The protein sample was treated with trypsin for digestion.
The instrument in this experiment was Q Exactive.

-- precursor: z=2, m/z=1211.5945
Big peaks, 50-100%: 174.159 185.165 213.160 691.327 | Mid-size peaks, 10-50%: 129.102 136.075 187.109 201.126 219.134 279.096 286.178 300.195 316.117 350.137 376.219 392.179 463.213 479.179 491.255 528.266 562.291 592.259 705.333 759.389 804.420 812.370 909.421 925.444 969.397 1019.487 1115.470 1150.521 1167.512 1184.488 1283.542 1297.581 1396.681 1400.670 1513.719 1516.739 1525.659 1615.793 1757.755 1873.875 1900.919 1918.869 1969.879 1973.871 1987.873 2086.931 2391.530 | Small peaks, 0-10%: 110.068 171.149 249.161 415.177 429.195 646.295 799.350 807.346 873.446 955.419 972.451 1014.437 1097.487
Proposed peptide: VLYDAELSQMQTHVSDTSVVLS
ID confidence: 99%
Competing matches: none found
Formula: C104H168N26O38S; Calculated mass: 2421.1734 Da; Precursor error: +0.5 ppm; Order not fixed by the main ion series: V1-L2, S8-Q9, M10-H13, S15-D16, S18-V20, L21-S22
Peak identities: [(136.075, "imm(Y)"), (185.165, "a2+"), (187.109, "int. VS"), (201.126, "y2-H2O+"), (213.160, "b2+"), (219.134, "y2+"), (279.096, "int. YD"), (286.178, "int. SVV"), (300.195, "y3-H2O+"), (316.117, "int. DAE"), (350.137, "int. YDA"), (376.219, "b3+"), (392.179, "int. LYD"), (429.195, "int. DAEL"), (479.179, "int. YDAE"), (491.255, "b4+"), (562.291, "b5+"), (691.327, "b6+"), (804.420, "b7+"), (873.446, "b8-H2O+"), (909.421, "b16++"), (1019.487, "b9+"), (1513.719, "y14-H2O+"), (1516.739, "b13+"), (1615.793, "b14+"), (1918.869, "b17+"), (1987.873, "b18-H2O+")]